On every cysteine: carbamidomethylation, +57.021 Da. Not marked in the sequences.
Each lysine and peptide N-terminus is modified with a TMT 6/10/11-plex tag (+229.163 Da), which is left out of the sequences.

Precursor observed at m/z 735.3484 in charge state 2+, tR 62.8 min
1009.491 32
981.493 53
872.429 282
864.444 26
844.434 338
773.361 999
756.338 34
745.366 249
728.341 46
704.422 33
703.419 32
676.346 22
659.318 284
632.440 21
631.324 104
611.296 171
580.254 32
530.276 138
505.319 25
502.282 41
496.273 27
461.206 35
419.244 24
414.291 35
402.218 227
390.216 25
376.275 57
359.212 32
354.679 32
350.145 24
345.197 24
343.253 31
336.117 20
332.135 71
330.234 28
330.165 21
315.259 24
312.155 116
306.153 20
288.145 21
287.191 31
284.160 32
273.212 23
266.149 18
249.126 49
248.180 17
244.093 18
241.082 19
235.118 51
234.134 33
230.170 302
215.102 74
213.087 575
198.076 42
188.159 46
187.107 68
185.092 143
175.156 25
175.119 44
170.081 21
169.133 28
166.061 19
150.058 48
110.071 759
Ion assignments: 150.06 = y1, 249.13 = y2, 461.21 = y4, 287.19 = b1, 402.22 = b2, 530.28 = b3, 659.32 = b4, 773.36 = b5, 872.43 = b6, 1009.49 = b7, 580.25 = y5-H2O, 756.34 = b5-NH3, 502.28 = a3, 631.32 = a4, 745.37 = a5, 844.43 = a6, 981.49 = a7, 185.09 = PD-CO internal, 187.11 = DV-CO internal, 213.09 = PD internal, 215.10 = DV internal, 235.12 = HP internal, 244.09 = DQ internal, 312.16 = PDV internal, 350.15 = HPD internal, 110.07 = H immonium, 230.17 = cleaved tag
Proposed peptide: GDQENVHPDVM
Match probability: 0.99
Molecular formula: C58[13C]4H97N16[15N]O22S
Bonds covered: 9 of 10
From protein: Importin subunit beta-1 (KPNB1, Q14974)
Position in protein: 778-788
Observed mass: 1468.682 Da
Termini: one end was not made by the enzyme
Order not fixed by the main ion series: P8-D9

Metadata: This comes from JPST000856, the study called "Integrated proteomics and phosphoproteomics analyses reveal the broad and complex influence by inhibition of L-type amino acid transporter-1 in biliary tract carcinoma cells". The sample originates from Homo sapiens. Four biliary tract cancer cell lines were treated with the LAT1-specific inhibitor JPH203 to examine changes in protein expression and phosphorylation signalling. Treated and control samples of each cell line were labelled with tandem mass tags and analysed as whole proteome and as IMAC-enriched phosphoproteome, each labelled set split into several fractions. Cleaved with trypsin. The mass spectrometer used for acquisition was Q Exactive.